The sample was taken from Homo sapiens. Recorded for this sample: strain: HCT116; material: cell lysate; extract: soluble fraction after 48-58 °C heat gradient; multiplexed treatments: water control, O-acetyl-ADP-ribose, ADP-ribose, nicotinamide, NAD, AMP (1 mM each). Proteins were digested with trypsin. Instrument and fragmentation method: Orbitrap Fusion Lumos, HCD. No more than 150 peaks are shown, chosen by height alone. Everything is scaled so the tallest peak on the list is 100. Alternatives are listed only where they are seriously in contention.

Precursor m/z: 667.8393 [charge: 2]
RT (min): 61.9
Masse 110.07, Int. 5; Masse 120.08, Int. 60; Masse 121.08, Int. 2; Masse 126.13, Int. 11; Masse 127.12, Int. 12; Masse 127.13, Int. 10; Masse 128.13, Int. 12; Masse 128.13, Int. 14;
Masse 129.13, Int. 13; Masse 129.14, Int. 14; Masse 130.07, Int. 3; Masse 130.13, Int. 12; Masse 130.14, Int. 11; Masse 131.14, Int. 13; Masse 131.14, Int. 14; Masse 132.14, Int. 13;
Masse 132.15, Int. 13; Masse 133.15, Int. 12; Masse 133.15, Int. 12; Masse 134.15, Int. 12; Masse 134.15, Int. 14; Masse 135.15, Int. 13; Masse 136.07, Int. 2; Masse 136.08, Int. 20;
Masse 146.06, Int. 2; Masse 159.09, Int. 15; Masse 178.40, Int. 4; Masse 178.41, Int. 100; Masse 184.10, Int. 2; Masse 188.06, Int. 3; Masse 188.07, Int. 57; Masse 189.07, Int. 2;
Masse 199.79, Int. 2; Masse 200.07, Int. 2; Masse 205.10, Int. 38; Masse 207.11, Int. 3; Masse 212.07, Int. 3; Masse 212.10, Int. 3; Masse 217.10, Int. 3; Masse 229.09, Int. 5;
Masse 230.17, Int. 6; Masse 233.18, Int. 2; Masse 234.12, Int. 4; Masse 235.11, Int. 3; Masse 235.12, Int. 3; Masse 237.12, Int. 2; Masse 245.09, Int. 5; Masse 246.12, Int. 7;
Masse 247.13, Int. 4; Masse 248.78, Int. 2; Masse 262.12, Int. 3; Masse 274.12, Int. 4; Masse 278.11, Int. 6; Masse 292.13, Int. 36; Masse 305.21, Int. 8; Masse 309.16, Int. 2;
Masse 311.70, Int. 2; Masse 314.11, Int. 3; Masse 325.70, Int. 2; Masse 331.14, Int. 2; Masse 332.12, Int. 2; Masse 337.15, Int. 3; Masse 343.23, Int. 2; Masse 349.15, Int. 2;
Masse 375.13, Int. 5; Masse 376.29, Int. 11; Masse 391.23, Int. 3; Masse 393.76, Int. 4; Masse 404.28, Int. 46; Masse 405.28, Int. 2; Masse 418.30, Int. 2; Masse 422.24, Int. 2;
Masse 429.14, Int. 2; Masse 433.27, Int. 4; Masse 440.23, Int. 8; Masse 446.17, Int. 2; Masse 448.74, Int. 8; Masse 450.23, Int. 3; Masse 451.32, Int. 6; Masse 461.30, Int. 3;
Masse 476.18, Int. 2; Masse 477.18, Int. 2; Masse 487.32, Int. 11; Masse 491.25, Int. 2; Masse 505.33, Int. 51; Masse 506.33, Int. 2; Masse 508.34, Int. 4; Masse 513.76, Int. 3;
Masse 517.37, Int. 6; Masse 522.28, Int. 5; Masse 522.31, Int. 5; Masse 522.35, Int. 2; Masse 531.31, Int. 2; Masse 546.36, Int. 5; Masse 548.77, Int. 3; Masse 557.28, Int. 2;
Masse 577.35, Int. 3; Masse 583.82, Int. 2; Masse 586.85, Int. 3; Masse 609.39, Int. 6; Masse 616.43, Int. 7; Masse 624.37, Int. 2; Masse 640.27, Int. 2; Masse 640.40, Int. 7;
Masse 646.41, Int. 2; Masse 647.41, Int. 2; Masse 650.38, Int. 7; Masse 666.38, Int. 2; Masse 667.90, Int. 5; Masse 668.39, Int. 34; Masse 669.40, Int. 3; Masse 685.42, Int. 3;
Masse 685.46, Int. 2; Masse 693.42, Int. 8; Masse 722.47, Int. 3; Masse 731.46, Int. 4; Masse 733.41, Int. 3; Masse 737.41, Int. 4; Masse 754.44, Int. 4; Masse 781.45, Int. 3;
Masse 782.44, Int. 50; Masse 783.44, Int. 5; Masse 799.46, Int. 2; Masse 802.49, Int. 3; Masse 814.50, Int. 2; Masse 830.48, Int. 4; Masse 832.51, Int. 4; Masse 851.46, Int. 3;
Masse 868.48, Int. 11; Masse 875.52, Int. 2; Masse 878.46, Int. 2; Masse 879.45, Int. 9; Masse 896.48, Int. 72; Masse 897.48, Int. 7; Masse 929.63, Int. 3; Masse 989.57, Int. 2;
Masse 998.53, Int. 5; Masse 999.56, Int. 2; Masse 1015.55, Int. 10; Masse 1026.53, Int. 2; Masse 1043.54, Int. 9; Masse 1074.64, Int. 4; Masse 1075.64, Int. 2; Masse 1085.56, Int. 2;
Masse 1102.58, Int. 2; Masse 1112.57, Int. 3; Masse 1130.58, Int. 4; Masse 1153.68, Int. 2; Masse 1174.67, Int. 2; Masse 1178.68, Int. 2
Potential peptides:
- (+304.21)-VTYNNFSW (99%)
PTMs: a TMTpro tag on the N-terminus
Calculated monoisotopic mass: 1333.6627 Da
Share of listed intensity explained: 62%
Bond coverage: 6 of 7
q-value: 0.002
Protein: Testin (TES, Q9UGI8)
Protein positions: 375-382
Taxon: Homo sapiens
Observed mass: 1333.664 Da
Specificity: one end was not made by the enzyme
Fragment matches: imm. F 120.08 | imm. F isotope 121.08 | reporter 126.13 | reporter 127.12 | reporter 127.13 | reporter 128.13 | reporter 128.13 | reporter 129.13 | reporter 129.14 | reporter 130.13 | reporter 130.14 | reporter 131.14 | reporter 131.14 | reporter 132.14 | reporter 132.15 | reporter 133.15 | reporter 133.15 | reporter 134.15 | reporter 134.15 | reporter 135.15 | imm. Y 136.08 | imm. W 159.09 | y1 205.10 | internal-FS-CO 207.11 | internal-FS-H2O 217.10 | internal-NN 229.09 | internal-NF-CO 234.12 | internal-FS 235.11 | internal-NF 262.12 | y2-H2O 274.12 | internal-YN 278.11 | y2 292.13 | intact tag 305.21 | internal-NFS-H2O 331.14 | internal-NFS 349.15 | a1 376.29 | b1 404.28 | b1 isotope 405.28 | b2-H2O 487.32 | b2 505.33 | b2 isotope 506.33 | a3 640.40 | b3-H2O 650.38 | a4 754.44 | b4 782.44 | b4 isotope 783.44 | a5 868.48 | b5-NH3 879.45 | b5 896.48 | b5 isotope 897.48 | a6 1015.55 | b6-NH3 1026.53 | b6 1043.54 | a7 1102.58 | b7-H2O 1112.57 | b7 1130.58